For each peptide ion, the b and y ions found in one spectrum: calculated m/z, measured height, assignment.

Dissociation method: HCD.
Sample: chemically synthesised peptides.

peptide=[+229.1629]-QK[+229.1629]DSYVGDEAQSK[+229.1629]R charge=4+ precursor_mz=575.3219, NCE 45
* 175.119 -> 43 y1
* 266.692 -> 4 y2++
* 310.208 -> 5 y3++
* 358.229 -> 27 b1
* 374.237 -> 7 y4++
* 409.756 -> 34 y5++
* 415.760 -> 100 b3++
* 459.276 -> 36 b4++
* 474.277 -> 56 y6++
* 531.791 -> 5 y7++
* 540.808 -> 45 b5++
* 560.301 -> 12 y8++
* 590.342 -> 14 b6++
* 609.836 -> 8 y9++
* 618.853 -> 10 b7++
* 676.367 -> 56 b8++
* 691.367 -> 5 y10++
* 708.723 -> 3 b13+++
* 734.883 -> 15 y11++
* 740.888 -> 13 b9++
* 776.406 -> 7 b10++
* 818.505 -> 7 y5
* 947.547 -> 11 y6
* 1062.574 -> 4 y7
* 1119.596 -> 13 y8
* 1218.664 -> 6 y9
* 1468.759 -> 4 y11

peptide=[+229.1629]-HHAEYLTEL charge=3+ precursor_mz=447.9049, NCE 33
* 132.102 -> 32 y1
* 252.648 -> 13 b2++
* 288.166 -> 20 b3++
* 352.688 -> 100 b4++
* 367.229 -> 12 b1
* 434.219 -> 85 b5++
* 490.761 -> 10 b6++
* 504.288 -> 12 b2
* 541.285 -> 2 b7++
* 575.325 -> 8 b3
* 605.806 -> 1 b8++
* 704.368 -> 14 b4
* 867.431 -> 6 b5

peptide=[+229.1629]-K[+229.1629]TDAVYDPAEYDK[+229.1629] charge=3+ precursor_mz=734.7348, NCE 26
* 376.276 -> 10 y1
* 402.255 -> 20 b3++
* 476.253 -> 10 y6++
* 487.308 -> 10 b5++
* 568.839 -> 10 b6++
* 626.353 -> 100 b7++
* 654.366 -> 10 y3
* 774.919 -> 10 b10++
* 951.498 -> 40 y6

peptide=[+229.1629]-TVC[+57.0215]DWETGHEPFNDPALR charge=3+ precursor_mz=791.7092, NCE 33
* 175.119 -> 9 y1
* 331.218 -> 3 b1
* 430.286 -> 4 b2
* 456.293 -> 100 y4
* 465.246 -> 3 y8++
* 571.320 -> 2 y5
* 590.317 -> 3 b3
* 598.296 -> 4 y10++
* 626.807 -> 2 y11++
* 658.301 -> 26 b9++
* 677.331 -> 4 y12++
* 685.363 -> 3 y6
* 705.344 -> 26 b4
* 722.822 -> 42 b10++
* 771.348 -> 2 b11++
* 832.431 -> 2 y7
* 834.892 -> 3 y14++
* 891.423 -> 7 b5
* 901.904 -> 2 b13++
* 929.484 -> 54 y8
* 959.417 -> 15 b14++
* 1020.466 -> 9 b6
* 1043.462 -> 1 b16++
* 1058.526 -> 9 y9
* 1121.513 -> 5 b7
* 1178.535 -> 12 b8
* 1195.585 -> 2 y10
* 1252.607 -> 2 y11
* 1315.594 -> 1 b9
* 1444.636 -> 2 b10

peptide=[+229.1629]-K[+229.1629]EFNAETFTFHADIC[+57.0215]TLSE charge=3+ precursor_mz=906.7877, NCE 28
* 148.060 -> 30 y1
* 235.092 -> 85 y2
* 348.177 -> 11 y3
* 358.739 -> 15 b2++
* 432.273 -> 15 b3++
* 449.224 -> 11 y4
* 489.295 -> 11 b4++
* 589.335 -> 30 b6++
* 609.255 -> 22 y5
* 639.858 -> 22 b7++
* 713.393 -> 22 b8++
* 763.916 -> 52 b9++
* 837.451 -> 52 b10++
* 905.980 -> 44 b11++
* 941.499 -> 22 b12++
* 999.012 -> 100 b13++
* 1055.554 -> 37 b14++
* 1135.569 -> 26 b15++
* 1186.093 -> 22 b16++
* 1242.635 -> 15 b17++

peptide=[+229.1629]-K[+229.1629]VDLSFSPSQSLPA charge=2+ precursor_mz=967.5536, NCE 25
* 187.108 -> 15 y2
* 300.192 -> 2 y3
* 587.428 -> 1 b1
* 618.374 -> 3 b7++
* 699.367 -> 2 y7
* 710.416 -> 3 b9++
* 774.445 -> 13 b10++
* 801.523 -> 3 b3
* 817.961 -> 47 b11++
* 874.503 -> 100 b12++
* 923.030 -> 3 b13++
* 1001.640 -> 1 b5
* 1148.708 -> 3 b6
* 1235.740 -> 7 b7
* 1547.883 -> 1 b10
* 1748.000 -> 4 b12

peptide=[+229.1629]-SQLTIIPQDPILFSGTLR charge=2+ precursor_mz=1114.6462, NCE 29
* 175.119 -> 4 y1
* 317.202 -> 6 b1
* 445.261 -> 13 b2
* 446.272 -> 2 y4
* 533.304 -> 3 y5
* 558.345 -> 17 b3
* 659.393 -> 24 b4
* 672.370 -> 1 y12++
* 680.373 -> 3 y6
* 772.477 -> 47 b5
* 793.457 -> 2 y7
* 885.561 -> 91 b6
* 1003.594 -> 100 y9
* 1110.672 -> 2 b8
* 1118.620 -> 3 y10
* 1225.699 -> 38 b9
* 1246.679 -> 2 y11
* 1343.732 -> 89 y12
* 1435.836 -> 2 b11
* 1456.816 -> 25 y13
* 1548.920 -> 1 b12
* 1569.900 -> 9 y14
* 1670.948 -> 11 y15
* 1784.032 -> 4 y16
* 1912.090 -> 2 y17

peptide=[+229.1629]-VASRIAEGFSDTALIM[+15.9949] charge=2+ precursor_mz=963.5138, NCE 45
* 166.053 -> 34 y1
* 279.137 -> 10 y2
* 329.239 -> 16 b1
* 400.276 -> 13 b2
* 487.308 -> 6 b3
* 507.301 -> 4 b8++
* 580.835 -> 4 b9++
* 624.351 -> 7 b10++
* 643.409 -> 7 b4
* 681.864 -> 100 b11++
* 732.388 -> 14 b12++
* 756.493 -> 1 b5
* 767.907 -> 5 b13++
* 827.530 -> 1 b6
* 956.573 -> 7 b7
* 1013.594 -> 4 b8
* 1247.695 -> 2 b10
* 1362.721 -> 18 b11
* 1463.769 -> 3 b12

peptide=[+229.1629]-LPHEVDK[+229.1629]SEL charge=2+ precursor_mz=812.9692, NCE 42
* 343.254 -> 100 b1
* 440.307 -> 8 b2
* 577.366 -> 14 b3
* 593.319 -> 11 y8++
* 641.846 -> 7 y9++
* 705.434 -> 56 y4
* 706.409 -> 24 b4
* 805.477 -> 3 b5
* 820.461 -> 24 y5
* 919.530 -> 32 y6
* 920.504 -> 15 b6
* 1048.572 -> 29 y7
* 1185.631 -> 10 y8
* 1282.684 -> 25 y9

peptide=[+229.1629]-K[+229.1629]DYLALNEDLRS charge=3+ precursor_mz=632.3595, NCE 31
* 294.218 -> 1 b1++
* 351.731 -> 28 b2++
* 375.235 -> 54 y3
* 433.263 -> 7 b3++
* 489.805 -> 12 b4++
* 525.323 -> 16 b5++
* 581.865 -> 12 b6++
* 619.305 -> 1 y5
* 638.887 -> 9 b7++
* 702.455 -> 2 b2
* 703.408 -> 7 b8++
* 733.348 -> 5 y6
* 760.922 -> 100 b9++
* 817.464 -> 3 b10++
* 846.432 -> 4 y7
* 917.469 -> 7 y8
* 978.602 -> 1 b4
* 1030.553 -> 3 y9
* 1049.640 -> 2 b5
* 1193.616 -> 9 y10
* 1308.643 -> 1 y11